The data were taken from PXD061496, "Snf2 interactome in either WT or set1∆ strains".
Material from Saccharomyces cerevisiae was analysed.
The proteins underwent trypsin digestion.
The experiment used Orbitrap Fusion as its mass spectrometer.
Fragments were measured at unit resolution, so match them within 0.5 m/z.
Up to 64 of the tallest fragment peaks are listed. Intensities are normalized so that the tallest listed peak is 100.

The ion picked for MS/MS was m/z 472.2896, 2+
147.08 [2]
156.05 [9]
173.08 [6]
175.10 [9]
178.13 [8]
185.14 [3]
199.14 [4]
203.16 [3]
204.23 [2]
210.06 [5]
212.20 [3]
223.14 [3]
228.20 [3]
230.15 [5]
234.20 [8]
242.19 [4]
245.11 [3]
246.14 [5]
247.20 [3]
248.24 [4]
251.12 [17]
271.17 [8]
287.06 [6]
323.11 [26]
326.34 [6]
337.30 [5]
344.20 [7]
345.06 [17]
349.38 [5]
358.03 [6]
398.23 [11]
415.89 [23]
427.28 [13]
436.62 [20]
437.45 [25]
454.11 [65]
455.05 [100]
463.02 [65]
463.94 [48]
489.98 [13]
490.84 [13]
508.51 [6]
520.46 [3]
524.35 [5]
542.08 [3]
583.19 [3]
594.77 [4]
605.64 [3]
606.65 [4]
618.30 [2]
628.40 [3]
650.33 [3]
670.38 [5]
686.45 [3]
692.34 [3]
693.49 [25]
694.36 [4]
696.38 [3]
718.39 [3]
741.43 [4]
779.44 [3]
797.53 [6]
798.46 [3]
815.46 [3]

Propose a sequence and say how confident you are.
LHK[Carbamidomethyl]FLTK
Confidence: probable
Competing matches: none

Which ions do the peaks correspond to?
147.08 (y1) | 248.24 (y2) | 508.51 (y4) | 693.49 (y5) | 415.89 (y6++) | 251.12 (b2) | 436.62 (b3) | 696.38 (b5) | 797.53 (b6) | 779.44 (b6-H2O) | 223.14 (a2) | 463.02 (parent-H2O++) | 694.36 (y5 iso1) | 798.46 (b6 iso1)